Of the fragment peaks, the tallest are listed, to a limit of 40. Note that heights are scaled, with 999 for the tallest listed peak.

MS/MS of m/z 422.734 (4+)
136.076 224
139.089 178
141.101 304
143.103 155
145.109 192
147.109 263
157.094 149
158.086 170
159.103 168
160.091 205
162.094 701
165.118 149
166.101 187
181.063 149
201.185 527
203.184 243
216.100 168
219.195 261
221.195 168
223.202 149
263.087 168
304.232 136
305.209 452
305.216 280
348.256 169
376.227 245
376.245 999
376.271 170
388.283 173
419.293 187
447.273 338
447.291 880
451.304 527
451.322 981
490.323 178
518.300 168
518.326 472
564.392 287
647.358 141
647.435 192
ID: (itraq8)-AAAESGADM(ox)IK(itraq8), probability 99%
Mods: an iTRAQ 8-plex tag on the N-terminus, oxidation on M9 and an iTRAQ 8-plex tag on K11
Formula: C57[13C]14H122N18[15N]2O24S
Calculated mass: 1686.9072 Da
Bond coverage: 6 of 10
Stretches of unproven order: S5-M9
Fragment matches: [(216.100, "SGA internal"), (305.209, "cleaved tag"), (348.256, "a1"), (376.245, "b1"), (419.293, "a2"), (447.291, "b2"), (451.322, "y1"), (490.323, "a3"), (518.326, "b3"), (564.392, "y2"), (647.358, "b4"), (647.435, "y3-CH4SO")]

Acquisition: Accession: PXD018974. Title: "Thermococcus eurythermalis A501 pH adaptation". In terms of species, the sample is from Thermococcus eurythermalis. Experimental condition: strain: A501; material: cells; medium: Thermococcales rich medium; time: mid-exponential phase; mixed conditions: pH 4, pH 7 (control), pH 9; genome: CP008887-CP008888. The proteins had been digested by trypsin. Spectra were acquired on TripleTOF 5600.